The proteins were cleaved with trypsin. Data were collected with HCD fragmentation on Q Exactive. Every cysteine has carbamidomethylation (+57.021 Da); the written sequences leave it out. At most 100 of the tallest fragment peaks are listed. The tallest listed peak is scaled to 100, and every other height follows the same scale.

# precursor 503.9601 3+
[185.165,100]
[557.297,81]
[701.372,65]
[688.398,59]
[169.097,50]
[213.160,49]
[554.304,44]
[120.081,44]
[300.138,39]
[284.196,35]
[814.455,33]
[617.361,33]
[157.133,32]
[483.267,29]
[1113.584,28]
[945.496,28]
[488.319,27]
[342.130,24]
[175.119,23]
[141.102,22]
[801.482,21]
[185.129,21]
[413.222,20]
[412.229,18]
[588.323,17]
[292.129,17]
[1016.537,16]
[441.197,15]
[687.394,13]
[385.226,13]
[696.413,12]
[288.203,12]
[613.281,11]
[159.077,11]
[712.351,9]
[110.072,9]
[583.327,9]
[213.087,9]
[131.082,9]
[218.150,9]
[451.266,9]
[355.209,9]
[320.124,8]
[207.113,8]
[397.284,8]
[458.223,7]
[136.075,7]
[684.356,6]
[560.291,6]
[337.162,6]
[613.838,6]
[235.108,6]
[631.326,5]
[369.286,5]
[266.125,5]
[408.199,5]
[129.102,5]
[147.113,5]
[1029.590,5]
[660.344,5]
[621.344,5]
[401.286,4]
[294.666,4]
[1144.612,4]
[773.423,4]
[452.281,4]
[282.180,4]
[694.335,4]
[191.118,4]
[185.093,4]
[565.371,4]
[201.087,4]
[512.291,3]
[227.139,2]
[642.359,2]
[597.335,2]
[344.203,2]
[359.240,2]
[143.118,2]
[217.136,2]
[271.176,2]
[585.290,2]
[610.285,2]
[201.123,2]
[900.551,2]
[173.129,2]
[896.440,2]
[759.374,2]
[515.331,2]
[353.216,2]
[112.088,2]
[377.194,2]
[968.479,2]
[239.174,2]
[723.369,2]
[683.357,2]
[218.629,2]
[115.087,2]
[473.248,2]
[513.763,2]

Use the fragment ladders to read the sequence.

Precursor: m/z 503.9601; charge: 3+; neutral mass: 1508.858 Da.

y series read C-terminus first; origin at water plus a proton (19.018):
y1 147.113: +128.095 = K
y2 218.150: +71.037 = A
y3 355.209: +137.059 = H
y4 412.229: +57.020 = G
y5 483.267: +71.038 = A
y6 554.304: +71.037 = A
y7 701.372: +147.068 = F
y8 814.455: +113.083 = L/I
y9 945.496: +131.041 = M
y10 1016.537: +71.041 = A
y11 1113.584: +97.047 = P
Subtracting the last y ion from MH+: 396.28 = an unassigned stretch

The b ladder begins at 1.007 (a proton) and is read from the N-terminus:
b2 213.160: +212.153 = a gap that fits L/I + V (order open)
b3 284.196: +71.036 = A
b4 397.284: +113.088 = L/I
b6 565.371: +168.087 = a gap that fits A + P (order open)
b7 696.413: +131.042 = M

That gives <gap 212.153>ALPAMLFAAGHAK; these steps do not settle the rest. L is written for L/I.

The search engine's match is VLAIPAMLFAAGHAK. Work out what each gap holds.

- VL: calculated 212.152, observed 212.153
Whole peptide: calculated 1508.854 Da, measured 1508.858.

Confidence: 99%
Assigned peaks:
- immonium H, 110.072
- immonium F, 120.081
- y1-H2O+, 129.102
- internal-PA-CO, 141.102
- y1+, 147.113
- internal-LA-CO, 157.133
- internal-PA, 169.097
- internal-LA, 185.129
- a2+, 185.165
- y2-NH3+, 201.123
- b2+, 213.160
- y2+, 218.150
- internal-AGH, 266.125
- internal-AIP, 282.180
- b3+, 284.196
- internal-PAM, 300.138
- internal-AAGH, 337.162
- internal-AIPA, 353.216
- y3+, 355.209
- a4+, 369.286
- b4+, 397.284
- y4+, 412.229
- internal-IPAM, 413.222
- y9++, 473.248
- y5+, 483.267
- y6+, 554.304
- y11++, 557.297
- internal-PAMLF, 560.291
- b6+, 565.371
- y12++, 613.838
- internal-PAMLFA, 631.326
- b7+, 696.413
- y7+, 701.372
- y8+, 814.455
- y9+, 945.496
- y10+, 1016.537
- y11+, 1113.584
Likely interfering peptide: SALPDEVLAESLIR (3+), giving b2+ 159.077, y1+ 175.119, y2+ 288.203, y3+ 401.286, y4+ 488.319, b6+ 613.281, y5+ 617.361, y6+ 688.398, b7+ 712.351, y7+ 801.482, y8+ 900.551, y9+ 1029.590, y10+ 1144.612